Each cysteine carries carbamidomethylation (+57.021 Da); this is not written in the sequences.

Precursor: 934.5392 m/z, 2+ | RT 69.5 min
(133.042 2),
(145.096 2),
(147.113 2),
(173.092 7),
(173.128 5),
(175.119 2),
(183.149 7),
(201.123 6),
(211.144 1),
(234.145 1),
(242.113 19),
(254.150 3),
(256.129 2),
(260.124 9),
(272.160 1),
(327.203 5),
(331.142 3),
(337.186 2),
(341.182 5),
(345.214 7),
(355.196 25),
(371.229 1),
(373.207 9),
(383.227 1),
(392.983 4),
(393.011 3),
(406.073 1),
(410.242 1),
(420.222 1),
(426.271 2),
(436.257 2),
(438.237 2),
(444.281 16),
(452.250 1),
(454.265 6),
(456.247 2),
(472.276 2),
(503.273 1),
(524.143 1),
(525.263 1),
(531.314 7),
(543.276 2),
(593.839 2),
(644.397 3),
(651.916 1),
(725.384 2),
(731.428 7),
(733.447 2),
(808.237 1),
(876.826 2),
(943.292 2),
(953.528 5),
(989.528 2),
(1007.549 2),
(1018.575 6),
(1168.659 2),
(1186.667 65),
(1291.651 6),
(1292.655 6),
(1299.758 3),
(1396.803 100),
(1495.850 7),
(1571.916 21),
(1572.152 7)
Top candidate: TASIVPIPASSLSLSPLSK
Match probability: 99%
Alternatives: none
Mods: none; Theoretical neutral mass: 1867.0666 Da; Intensity explained: 76%; Source protein: Ac45-VOA1_TM domain-containing protein (A0A5K4F373); Organism: Schistosoma mansoni; Measured neutral mass: 1867.064 Da
Fragment annotation:
mz,ion
1396.80,y14
1186.67,y12
355.20,b4-H2O
242.11,b3-H2O
444.28,y4
260.12,b3
373.21,b4
173.09,b2
183.15,internal PI-CO
731.43,y7
531.31,y5
345.21,a4
454.27,b5-H2O
201.12,internal SI
1018.58,y10
173.13,internal SI-CO
1299.76,y13
254.15,internal ASI-H2O
644.40,y6
1168.66,y12-H2O
543.28,internal PASSLS
426.27,y4-H2O
472.28,b5
593.84,y12++
147.11,y1
145.10,a2
456.25,internal PASSL
256.13,internal PAS
234.15,y2
211.14,internal PI
272.16,internal ASI
371.23,internal ASIV

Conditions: The sample was obtained from Schistosoma mansoni. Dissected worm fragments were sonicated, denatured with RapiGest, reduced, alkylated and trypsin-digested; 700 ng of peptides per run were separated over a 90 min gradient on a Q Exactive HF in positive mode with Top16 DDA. Sample conditions: material: esophageal fragment of adult worm; time: adult, 45 days after mouse infection. The digestion used trypsin. Instrument: Q Exactive HF.